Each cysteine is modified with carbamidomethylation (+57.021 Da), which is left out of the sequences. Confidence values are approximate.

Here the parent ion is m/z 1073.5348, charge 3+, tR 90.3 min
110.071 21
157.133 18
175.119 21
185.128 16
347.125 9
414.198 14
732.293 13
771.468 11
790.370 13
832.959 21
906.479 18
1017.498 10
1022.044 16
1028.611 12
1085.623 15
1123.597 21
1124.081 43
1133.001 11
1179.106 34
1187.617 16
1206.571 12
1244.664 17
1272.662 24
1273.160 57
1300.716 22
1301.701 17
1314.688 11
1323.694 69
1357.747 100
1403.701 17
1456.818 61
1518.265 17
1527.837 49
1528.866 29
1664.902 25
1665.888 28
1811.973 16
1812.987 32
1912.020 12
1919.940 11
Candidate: LADNCTGLQGFMVFHAVGGGTGSGLGALLLER [0.99]
Modifications: only the fixed ones
Chemical formula: C140H224N40O43S2
Calculated mass: 3217.6012 Da
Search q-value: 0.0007
Labelled peaks: y1 (175.119); y7 (771.468); y10 (1028.611); y11 (1085.623); y14 (1300.716); y15 (1357.747); y16 (1456.818); y17 (1527.837); y18 (1664.902); y18²⁺ (832.959); y19 (1811.973); y19²⁺ (906.479); y23²⁺ (1123.597); y24²⁺ (1187.617); y26²⁺ (1272.662); b2 (185.128); b4 (414.198); b7 (732.293); y24-NH3²⁺ (1179.106); y27-NH3²⁺ (1314.688); a2 (157.133); Imm-H (110.071); y26²⁺ iso1 (1273.160); y19 iso1 (1812.987)

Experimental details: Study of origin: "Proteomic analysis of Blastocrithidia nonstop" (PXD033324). Sample details: organism: Blastocrithidia nonstop; strain: p57; material: cells; extract: tryptic peptides (FASP). The proteins underwent trypsin digestion. Acquisition: HCD on LTQ Orbitrap Elite.